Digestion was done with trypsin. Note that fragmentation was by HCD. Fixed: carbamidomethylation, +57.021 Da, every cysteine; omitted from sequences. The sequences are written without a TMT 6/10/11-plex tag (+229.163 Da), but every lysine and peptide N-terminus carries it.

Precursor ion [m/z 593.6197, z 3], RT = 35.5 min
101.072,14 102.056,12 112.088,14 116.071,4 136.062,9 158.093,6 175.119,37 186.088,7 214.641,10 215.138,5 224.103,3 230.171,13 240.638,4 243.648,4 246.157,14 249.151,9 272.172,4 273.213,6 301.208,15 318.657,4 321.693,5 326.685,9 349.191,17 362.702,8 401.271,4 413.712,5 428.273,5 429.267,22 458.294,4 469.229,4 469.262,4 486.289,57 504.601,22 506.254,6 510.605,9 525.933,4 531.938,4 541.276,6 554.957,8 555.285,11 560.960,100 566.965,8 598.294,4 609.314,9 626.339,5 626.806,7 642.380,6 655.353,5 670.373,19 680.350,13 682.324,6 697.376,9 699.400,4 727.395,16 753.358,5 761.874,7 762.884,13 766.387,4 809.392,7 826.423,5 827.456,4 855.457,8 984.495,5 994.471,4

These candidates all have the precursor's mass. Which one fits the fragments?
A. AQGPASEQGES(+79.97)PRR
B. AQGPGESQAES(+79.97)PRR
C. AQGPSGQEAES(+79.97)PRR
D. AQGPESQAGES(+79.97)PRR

C; AQGPSGQEAES(+79.97)PRR.

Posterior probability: 0.99
Fragment matches: y(1) +R 175.119; y(3) +PR 428.273; y(3) 2+ 214.641; b(1) +A 301.208; b(2) +Q 429.267; b(3) +G 486.289; b(5) +PS 670.373; b(6) +G 727.395; b(7) +Q 855.457; b(8) +E 984.495; y(1)-NH3 158.093; y(4)-H3PO4 2+ 249.151; y(5)-H3PO4 626.339; y(6)-H3PO4 697.376; y(6)-H3PO4 2+ 349.191; y(7)-H3PO4 826.423; y(7)-H3PO4 2+ 413.712; y(9)-H3PO4 2+ 506.254; y(11)-H3PO4 2+ 598.294; y(12)-H3PO4 2+ 626.806; b(3)-NH3 469.262; a(1) 273.213; a(2) 401.271; a(3) 458.294; a(5) 642.380; a(6) 699.400; a(7) 827.456; precursor-H3PO4 3+ 560.960; internal-QG 186.088; imm. Q 101.072; imm. E 102.056; imm. R-NH3 112.088; tag ion 230.171